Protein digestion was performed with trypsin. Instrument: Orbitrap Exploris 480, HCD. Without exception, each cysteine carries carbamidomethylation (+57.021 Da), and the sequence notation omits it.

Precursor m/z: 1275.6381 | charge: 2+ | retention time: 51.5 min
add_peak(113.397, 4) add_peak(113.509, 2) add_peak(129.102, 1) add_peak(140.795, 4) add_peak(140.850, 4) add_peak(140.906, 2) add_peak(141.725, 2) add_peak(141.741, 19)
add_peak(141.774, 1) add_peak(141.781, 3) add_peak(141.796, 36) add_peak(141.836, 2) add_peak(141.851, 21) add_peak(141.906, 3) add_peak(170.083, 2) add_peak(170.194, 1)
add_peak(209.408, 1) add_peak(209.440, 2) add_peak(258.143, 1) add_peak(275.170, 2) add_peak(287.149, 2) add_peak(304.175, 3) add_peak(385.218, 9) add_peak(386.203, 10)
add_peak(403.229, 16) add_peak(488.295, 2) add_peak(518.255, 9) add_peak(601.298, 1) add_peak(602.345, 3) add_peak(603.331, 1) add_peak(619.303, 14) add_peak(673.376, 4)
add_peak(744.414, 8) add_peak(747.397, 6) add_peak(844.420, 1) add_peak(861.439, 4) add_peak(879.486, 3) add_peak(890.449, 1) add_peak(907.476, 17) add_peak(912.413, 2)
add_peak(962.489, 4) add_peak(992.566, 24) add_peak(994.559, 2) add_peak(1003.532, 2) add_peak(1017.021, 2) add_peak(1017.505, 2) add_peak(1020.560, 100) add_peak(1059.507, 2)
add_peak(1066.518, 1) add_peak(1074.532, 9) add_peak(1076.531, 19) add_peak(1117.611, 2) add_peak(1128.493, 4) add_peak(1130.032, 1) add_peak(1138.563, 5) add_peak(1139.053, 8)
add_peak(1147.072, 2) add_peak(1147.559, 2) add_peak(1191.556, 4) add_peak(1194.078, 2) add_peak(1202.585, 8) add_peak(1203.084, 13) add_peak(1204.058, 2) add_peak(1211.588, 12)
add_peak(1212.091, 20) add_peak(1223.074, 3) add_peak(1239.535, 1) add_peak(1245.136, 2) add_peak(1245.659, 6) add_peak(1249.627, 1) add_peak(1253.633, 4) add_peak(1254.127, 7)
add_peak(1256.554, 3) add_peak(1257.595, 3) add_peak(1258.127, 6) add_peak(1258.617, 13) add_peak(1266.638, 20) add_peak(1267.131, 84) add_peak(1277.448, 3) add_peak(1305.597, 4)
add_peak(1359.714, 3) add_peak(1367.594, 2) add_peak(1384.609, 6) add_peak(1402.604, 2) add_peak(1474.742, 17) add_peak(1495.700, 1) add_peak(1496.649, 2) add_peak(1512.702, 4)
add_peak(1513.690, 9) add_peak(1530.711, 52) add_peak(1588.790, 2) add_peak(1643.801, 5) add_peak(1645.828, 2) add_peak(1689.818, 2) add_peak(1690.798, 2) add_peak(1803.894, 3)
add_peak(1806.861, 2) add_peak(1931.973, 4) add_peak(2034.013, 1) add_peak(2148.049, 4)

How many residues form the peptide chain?
A total of 22 residues.

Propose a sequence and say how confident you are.
FRLANAAYIPQNDNTNKTDQQK
ID confidence: 0.99
Other contenders: -

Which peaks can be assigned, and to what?
1020.56 is b9, 1267.13 is parent-NH3^2, 1530.71 is y13, 992.57 is a9, 1266.64 is parent-H2O^2, 1076.53 is y9, 1474.74 is b13, 907.48 is b8, 403.23 is y3, 619.30 is y5, 1203.08 is b21^2 13C, 386.20 is y3-NH3, 1513.69 is y13-NH3, 518.26 is y4, 385.22 is y3-H2O, 1074.53 is b19^2, 744.41 is b7, 1202.59 is b21^2, 747.40 is y6, 1245.66 is b11, 1138.56 is b20^2, 1643.80 is y14, 861.44 is y7, 673.38 is b6, 1931.97 is b17, 1512.70 is y13-H2O, 2148.05 is b19, 1305.60 is y11, 962.49 is y8, 1191.56 is y10, 1359.71 is b12, 602.35 is b5, 879.49 is a8, 304.18 is b2, 1059.51 is y9-NH3, 287.15 is b2-NH3, 1588.79 is b14, 1689.82 is b15, 488.30 is b4, 1806.86 is y15, 1003.53 is b9-NH3, 1194.08 is b21-NH3^2, 1017.02 is b18^2, 275.17 is y2, 1117.61 is b10, 258.14 is y2-NH3, 129.10 is y1-H2O, 890.45 is b8-NH3, 1130.03 is b20-NH3^2, 601.30 is y5-H2O, 844.42 is y7-NH3

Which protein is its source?
Cell surface protein (BILFYP9_03248, A0A6N2WDJ3, Bacteroides intestinalis), residues 452 to 473; number of other genes with the same peptide: 6.

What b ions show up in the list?
b2, b4, b5, b6, b7, b8, b9, b10, b11, b12, b13, b14, b15, b17, b18, b19, b20 and b21.

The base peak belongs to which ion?
mz=1020.560; ion=b9; description=the first 9 residues (FRLANAAYI), charge 1+

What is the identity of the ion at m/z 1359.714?
m/z 1359.714 is assigned as b12, that is, the first 12 residues (FRLANAAYIPQN), charge 1+.